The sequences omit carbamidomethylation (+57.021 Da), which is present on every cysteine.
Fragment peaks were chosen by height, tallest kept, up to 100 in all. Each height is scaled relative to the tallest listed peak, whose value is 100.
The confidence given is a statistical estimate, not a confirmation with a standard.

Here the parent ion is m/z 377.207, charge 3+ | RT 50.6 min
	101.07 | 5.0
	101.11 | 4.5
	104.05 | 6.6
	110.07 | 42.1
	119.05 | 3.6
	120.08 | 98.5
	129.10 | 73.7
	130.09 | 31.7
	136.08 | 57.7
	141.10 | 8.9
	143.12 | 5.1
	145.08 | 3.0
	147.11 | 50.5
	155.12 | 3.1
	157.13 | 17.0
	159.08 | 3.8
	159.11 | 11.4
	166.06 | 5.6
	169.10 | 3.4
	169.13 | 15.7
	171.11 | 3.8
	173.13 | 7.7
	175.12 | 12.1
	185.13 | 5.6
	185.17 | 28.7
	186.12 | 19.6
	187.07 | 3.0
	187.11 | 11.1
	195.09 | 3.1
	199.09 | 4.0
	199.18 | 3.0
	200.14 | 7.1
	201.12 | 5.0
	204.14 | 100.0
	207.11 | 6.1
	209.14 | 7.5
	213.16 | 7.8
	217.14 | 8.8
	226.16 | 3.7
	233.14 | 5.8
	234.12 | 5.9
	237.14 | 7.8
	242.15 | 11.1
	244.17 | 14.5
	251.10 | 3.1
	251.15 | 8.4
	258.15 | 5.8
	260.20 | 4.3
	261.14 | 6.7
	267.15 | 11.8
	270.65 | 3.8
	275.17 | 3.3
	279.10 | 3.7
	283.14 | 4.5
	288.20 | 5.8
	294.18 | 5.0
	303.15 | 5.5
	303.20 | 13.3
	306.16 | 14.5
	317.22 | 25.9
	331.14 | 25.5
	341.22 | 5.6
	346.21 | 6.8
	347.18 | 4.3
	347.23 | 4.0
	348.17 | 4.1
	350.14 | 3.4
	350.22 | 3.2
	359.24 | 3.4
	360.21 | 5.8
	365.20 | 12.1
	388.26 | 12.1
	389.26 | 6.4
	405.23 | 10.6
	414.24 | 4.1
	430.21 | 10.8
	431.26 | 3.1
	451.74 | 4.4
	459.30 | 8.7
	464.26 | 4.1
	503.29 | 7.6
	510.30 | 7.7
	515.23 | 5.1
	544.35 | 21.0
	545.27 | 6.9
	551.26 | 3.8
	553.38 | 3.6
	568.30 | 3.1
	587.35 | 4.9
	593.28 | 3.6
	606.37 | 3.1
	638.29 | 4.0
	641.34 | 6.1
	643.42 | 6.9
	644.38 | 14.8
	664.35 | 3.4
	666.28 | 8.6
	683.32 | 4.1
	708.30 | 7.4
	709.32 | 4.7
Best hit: NIHVYDAIGK 99%
Modifications: none
Explained intensity: 44%
Bonds covered: 8 of 9
Source protein: Acetyl-CoA carboxylase (ACC1, A0A1D8PRR7)
Protein's organism: Candida albicans
Neutral mass: 1128.599 Da
Fragment matches:
mz,ion
101.11,immonium K
110.07,immonium H
129.10,y(1)-H2O+
130.09,y(1)-NH3+
136.08,immonium Y
147.11,y(1)+
159.11,y(3)++
186.12,y(2)-H2O+
187.11,y(2)-NH3+
200.14,a(2)+
204.14,y(2)+
242.15,internal-AIG
317.22,y(3)+
347.18,b(3)-H2O+
348.17,b(3)-NH3+
350.14,internal-YDA
350.22,internal-IHV
365.20,b(3)+
388.26,y(4)+
451.74,y(8)++
464.26,b(4)+
503.29,y(5)+
515.23,internal-HVYD

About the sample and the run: Sample origin: Candida albicans. The protein sample was treated with trypsin for digestion. Instrument used: LTQ Orbitrap Elite. Fragmentation used: HCD.